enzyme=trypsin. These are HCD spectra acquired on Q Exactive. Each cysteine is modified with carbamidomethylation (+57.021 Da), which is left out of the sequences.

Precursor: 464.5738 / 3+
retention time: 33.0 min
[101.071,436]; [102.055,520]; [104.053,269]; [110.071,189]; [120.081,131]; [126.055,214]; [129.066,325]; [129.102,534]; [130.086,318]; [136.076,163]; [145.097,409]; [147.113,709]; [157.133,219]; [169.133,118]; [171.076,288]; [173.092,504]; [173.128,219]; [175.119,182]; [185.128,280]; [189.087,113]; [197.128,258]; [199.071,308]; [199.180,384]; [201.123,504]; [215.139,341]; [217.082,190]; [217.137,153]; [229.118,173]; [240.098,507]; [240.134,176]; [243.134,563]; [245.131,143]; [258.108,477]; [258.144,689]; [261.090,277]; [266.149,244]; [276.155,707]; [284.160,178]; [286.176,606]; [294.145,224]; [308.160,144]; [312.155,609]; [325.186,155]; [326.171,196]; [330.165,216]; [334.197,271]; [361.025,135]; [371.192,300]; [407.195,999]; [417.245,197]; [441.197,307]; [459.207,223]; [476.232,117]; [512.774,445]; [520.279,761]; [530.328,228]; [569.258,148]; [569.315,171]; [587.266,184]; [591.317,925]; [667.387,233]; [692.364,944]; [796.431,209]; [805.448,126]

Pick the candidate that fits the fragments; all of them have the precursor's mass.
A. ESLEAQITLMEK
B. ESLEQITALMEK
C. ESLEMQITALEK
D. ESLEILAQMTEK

Choice B (ESLEQITALMEK). In terms of matched b and y ions, the counts are 7 for A, 11 for B, 5 for C and 5 for D.

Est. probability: 99%
Assigned peaks:
ion	m/z
immonium Q	101.071
a1	102.055
immonium M	104.053
y1-H2O	129.102
y1-NH3	130.086
int(TA-CO)	145.097
y1	147.113
int(AL-CO)	157.133
int(TA)	173.092
int(SL-CO)	173.128
int(AL)	185.128
a2	189.087
int(IT-H2O)	197.128
b2-H2O	199.071
int(SL)	201.123
int(IT)	215.139
b2	217.082
int(LM-CO)	217.137
int(EQ-H2O)	240.098
int(LE)	243.134
int(LM)	245.131
int(EQ)	258.108
y2-H2O	258.144
int(ME)	261.090
y2	276.155
int(ITA)	286.176
b3-H2O	312.155
b3	330.165
int(LEQ)	371.192
y3	407.195
b4-H2O	441.197
b4	459.207
y4	520.279
b5-H2O	569.258
b5	587.266
y5	591.317
y6	692.364
y7	805.448